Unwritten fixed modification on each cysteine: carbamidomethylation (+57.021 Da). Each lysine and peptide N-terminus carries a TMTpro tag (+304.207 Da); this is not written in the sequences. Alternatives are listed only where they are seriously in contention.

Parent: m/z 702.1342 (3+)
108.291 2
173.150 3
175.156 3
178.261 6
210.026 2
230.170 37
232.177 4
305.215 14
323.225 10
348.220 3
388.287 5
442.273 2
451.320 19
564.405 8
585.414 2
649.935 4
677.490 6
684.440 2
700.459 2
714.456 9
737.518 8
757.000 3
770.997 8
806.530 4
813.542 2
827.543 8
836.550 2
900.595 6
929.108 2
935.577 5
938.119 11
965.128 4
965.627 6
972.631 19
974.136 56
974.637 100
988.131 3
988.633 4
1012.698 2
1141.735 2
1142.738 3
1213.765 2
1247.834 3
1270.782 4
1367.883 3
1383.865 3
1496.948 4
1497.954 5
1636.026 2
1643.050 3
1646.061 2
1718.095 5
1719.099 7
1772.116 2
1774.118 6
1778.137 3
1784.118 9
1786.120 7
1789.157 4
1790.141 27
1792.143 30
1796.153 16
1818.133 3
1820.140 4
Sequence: KKEELLK [40%]; else KKEEIIK [40%]; else KKEEILK [15%]
Annotated peaks (first sequence):
451.320 → y1
305.215 → whole tag
714.456 → b4^2
827.543 → b6^2
564.405 → y2
770.997 → b5^2
737.518 → b1
677.490 → y3
935.577 → y5
806.530 → y4
649.935 → b3^2
1367.883 → y6
684.440 → y6^2
585.414 → b2^2

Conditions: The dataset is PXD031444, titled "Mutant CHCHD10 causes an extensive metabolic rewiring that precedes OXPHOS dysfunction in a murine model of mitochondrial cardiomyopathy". Sample organism: Mus musculus. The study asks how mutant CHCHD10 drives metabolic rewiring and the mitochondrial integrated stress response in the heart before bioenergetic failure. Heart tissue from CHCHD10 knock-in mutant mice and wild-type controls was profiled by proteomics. The sample was digested using trypsin. MS/MS on Orbitrap Fusion Lumos, fragmentation by HCD.